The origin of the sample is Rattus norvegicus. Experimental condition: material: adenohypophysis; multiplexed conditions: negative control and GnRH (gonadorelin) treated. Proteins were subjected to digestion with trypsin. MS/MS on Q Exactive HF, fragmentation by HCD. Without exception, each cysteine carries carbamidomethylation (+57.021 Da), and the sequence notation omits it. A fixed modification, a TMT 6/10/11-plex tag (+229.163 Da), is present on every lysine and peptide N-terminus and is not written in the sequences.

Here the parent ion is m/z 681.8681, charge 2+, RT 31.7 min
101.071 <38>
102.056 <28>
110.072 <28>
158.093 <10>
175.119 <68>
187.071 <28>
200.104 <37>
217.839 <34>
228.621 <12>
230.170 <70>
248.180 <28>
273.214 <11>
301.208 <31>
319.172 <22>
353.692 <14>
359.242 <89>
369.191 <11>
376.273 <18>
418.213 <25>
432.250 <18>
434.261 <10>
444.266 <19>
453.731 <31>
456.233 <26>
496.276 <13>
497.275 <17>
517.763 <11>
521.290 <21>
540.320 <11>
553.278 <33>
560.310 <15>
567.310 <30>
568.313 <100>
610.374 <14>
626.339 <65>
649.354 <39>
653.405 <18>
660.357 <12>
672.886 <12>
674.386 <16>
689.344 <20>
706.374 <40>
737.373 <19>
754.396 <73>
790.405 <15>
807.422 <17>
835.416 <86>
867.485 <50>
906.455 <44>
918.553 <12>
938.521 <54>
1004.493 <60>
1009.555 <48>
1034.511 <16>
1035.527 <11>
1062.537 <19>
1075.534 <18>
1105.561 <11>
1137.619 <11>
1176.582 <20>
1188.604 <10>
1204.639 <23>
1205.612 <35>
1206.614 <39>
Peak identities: 101.07 imm(Q) | 102.06 imm(E) | 158.09 y1-NH3 | 175.12 y1 | 230.17 whole tag | 273.21 a1 | 301.21 b1 | 359.24 y3 | 432.25 b2 | 560.31 b3 | 674.39 y6 | 689.34 b4 | 790.41 b5 | 1004.49 b7 | 1062.54 y9 | 1075.53 b8 | 1188.60 b9
Best hit: AMQETVDALR
Confidence: 99%
Mods: only the fixed ones | Formula: C54[13C]4H100N15[15N]O19S | Monoisotopic mass: 1361.7176 Da | Matched intensity: 28% | Backbone bonds with an ion: 8 of 9 | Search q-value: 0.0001 | Neutral mass: 1361.722 Da
Looks chimeric with: FGSQGEAQAAIQGLHGSR/3 at m/z 681.69, with 319.17 y3 | 434.26 b2 | 456.23 y4 | 521.29 b3 | 626.34 y6 | 649.35 b4 | 706.37 b5 | 754.40 y7 | 835.42 b6 | 867.49 y8 | 906.46 b7 | 938.52 y9 | 1009.56 y10 | 1034.51 b8 | 1137.62 y11 | 1176.58 b10